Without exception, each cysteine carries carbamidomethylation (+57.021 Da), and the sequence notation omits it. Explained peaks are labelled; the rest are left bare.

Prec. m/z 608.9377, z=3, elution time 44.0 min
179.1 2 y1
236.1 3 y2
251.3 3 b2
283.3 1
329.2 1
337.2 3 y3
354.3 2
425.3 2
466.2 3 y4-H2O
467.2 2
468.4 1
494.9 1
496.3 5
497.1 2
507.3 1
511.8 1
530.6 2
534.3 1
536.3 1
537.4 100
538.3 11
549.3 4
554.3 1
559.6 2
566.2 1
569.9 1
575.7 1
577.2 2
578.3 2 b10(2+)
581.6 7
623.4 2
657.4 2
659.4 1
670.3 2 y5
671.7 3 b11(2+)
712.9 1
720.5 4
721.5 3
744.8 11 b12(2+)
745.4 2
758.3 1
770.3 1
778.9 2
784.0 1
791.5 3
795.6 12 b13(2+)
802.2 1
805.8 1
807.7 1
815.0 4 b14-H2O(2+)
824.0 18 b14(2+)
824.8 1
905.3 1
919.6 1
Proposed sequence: LHCAGRPLSYWM(+15.99)TGC
Match probability: 0.90
Could also be: LHCAGRPLSYW(+15.99)MTGC - 0.10
Too few site-determining ions to place the modification firmly.
Modifications: oxidation on M12
Monoisotopic mass: 1823.7906 Da
Precursor error: +0.4 ppm
Bonds covered: 6 of 14
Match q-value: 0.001
Protein match: Lysozyme like 6 (LYZL6, A0A8D0MBH6)
Position in protein: 131-145
Organism: Sus scrofa
Neutral mass: 1823.791 Da
Termini: one end was not made by the enzyme
Residues whose order the peaks leave open: L1-H2, C3-Y10

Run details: The sample analysed here came from Sus scrofa domesticus. Experimental condition: strain: Pietrain; material: ejaculated spermatozoa; health: mature fertile; fraction: gel band 17; extract: SDS extraction, SDS-PAGE in-gel tryptic digest. Enzymatic digestion was performed using trypsin. Mass spectrometer LTQ Orbitrap Velos, fragmentation CID. Low-resolution MS/MS; allow 0.5 m/z on fragment masses.